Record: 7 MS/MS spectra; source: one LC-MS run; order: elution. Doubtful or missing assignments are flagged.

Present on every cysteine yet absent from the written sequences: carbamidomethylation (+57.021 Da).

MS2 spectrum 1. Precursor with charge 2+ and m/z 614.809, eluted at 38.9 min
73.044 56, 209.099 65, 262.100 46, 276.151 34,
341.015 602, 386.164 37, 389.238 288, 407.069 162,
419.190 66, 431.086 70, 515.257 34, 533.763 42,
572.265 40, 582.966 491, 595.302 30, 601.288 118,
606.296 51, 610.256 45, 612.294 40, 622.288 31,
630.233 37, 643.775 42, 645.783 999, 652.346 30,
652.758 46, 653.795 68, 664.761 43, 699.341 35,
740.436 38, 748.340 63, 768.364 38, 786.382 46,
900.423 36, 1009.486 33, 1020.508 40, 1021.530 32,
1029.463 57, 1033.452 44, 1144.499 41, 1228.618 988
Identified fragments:
y9: 1020.51
prec-NH3^2: 606.30
prec: 1228.62
Potential peptides:
* AHQELSLTSDK, toss-up
Measured neutral mass: 1227.603 Da

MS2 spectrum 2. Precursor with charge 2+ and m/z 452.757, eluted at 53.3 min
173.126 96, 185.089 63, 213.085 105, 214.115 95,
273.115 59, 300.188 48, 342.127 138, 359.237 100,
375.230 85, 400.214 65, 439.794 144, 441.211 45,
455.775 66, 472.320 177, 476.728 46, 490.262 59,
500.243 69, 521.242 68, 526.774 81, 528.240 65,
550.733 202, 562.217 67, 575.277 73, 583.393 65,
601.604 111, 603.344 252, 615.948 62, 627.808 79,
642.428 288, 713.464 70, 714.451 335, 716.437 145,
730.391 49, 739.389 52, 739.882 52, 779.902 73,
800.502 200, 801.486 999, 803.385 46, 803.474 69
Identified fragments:
y3 +SIR: 375.23
y4 +D: 490.26
y5 +L: 603.34
y6 +I: 716.44
y7 +S: 803.47
b7: 730.39
Potential peptides:
* TSILDSIR, very likely
Matched intensity: 13%
Measured neutral mass: 903.499 Da

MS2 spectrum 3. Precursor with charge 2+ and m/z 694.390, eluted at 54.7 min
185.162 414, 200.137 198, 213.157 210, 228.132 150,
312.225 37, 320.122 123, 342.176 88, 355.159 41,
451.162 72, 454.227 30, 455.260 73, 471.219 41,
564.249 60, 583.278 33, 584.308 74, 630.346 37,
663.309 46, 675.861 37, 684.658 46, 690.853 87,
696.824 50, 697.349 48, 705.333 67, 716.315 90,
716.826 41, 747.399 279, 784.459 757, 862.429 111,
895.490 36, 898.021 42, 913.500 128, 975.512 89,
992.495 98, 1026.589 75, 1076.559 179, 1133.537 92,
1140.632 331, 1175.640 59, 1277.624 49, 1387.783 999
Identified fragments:
y7: 747.40
y8 +D: 862.43
y9 +I: 975.51
y10 +T: 1076.56
y11 +V: 1175.64
b2 +VI: 213.16
b3 +V: 312.23
a2: 185.16
prec: 1387.78
Potential peptides:
* VIVTIDPSSISTR, very likely
Matched intensity: 43%
Measured neutral mass: 1386.765 Da

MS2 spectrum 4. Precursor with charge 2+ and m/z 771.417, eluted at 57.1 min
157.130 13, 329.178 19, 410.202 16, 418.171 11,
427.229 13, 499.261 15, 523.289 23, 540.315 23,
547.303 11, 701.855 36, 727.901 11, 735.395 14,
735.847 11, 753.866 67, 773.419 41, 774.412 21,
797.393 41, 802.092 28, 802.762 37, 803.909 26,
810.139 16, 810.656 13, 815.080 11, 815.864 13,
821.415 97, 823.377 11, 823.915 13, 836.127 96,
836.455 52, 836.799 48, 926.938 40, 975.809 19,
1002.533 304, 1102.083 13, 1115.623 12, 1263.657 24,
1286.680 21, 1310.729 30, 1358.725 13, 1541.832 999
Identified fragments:
y5: 547.30
y10: 1002.53
y11 +L: 1115.62
y13 +NG: 1286.68
b5: 427.23
b6 +L: 540.32
b5-NH3: 410.20
b6-NH3: 523.29
a2: 157.13
prec: 1541.83
Potential peptides:
* AIANGLPMGAVVVDSK, very likely
Matched intensity: 62%
Measured neutral mass: 1540.819 Da

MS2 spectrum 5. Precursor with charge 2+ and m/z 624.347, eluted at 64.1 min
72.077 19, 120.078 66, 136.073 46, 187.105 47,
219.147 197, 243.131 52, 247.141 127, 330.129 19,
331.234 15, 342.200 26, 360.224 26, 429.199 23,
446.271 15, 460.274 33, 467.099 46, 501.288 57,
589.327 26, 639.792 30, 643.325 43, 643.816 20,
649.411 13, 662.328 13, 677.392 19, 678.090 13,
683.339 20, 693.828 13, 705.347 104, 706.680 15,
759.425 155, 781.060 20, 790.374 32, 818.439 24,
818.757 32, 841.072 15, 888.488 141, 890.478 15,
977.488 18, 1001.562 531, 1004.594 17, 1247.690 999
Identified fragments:
y3 +IAK: 331.23
y4 +E: 460.27
y5 +E: 589.33
y7 +VA: 759.43
y9 +LE: 1001.56
y9^2: 501.29
b2 +FV: 247.14
b3 +L: 360.22
y6-NH3: 643.33
a2: 219.15
prec: 1247.69
int. AEE: 330.13
int. VLE: 342.20
int. EVAE: 429.20
imm F: 120.08
Potential peptides:
* FVLEVAEEIAK, near certain
Matched intensity: 75%
Measured neutral mass: 1246.679 Da

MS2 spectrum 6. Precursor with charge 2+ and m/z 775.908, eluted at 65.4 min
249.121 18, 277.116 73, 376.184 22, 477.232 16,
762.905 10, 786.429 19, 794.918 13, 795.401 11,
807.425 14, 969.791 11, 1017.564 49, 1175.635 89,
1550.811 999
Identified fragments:
y7: 807.43
y9 +PI: 1017.56
y11 +TG: 1175.64
b2 +FE: 277.12
b3 +V: 376.18
b4 +T: 477.23
a2: 249.12
prec: 1550.81
Potential peptides:
* FEVTGPIVEDGFIK, very likely
Matched intensity: 95%
Measured neutral mass: 1549.801 Da

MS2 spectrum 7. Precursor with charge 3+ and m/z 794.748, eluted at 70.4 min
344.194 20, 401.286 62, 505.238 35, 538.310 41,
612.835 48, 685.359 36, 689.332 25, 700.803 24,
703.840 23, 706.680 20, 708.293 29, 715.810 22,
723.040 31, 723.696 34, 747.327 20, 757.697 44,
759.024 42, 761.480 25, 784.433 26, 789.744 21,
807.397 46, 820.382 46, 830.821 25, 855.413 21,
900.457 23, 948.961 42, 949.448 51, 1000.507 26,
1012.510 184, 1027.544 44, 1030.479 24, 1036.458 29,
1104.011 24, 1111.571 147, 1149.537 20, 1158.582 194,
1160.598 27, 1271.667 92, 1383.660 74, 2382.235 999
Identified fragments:
y5: 685.36
y6 +V: 784.43
y8 +TD: 1000.51
y10 +GT: 1158.58
y11 +L: 1271.67
y14^2 +ENV: 807.40
b9: 1012.51
b10 +V: 1111.57
b11^2 +L: 612.84
prec: 2382.24
Potential peptides:
* IRPDSSLENVLGTTDVFYVTR, very likely
Matched intensity: 65%
Measured neutral mass: 2381.222 Da

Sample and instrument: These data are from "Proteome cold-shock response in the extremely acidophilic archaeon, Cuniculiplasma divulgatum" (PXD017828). Organism(s): Cuniculiplasma divulgatum. The sample: strain: S5 (JCM 30642T); material: cells; medium: modified DSMZ medium 88. Proteins were cut into peptides with trypsin.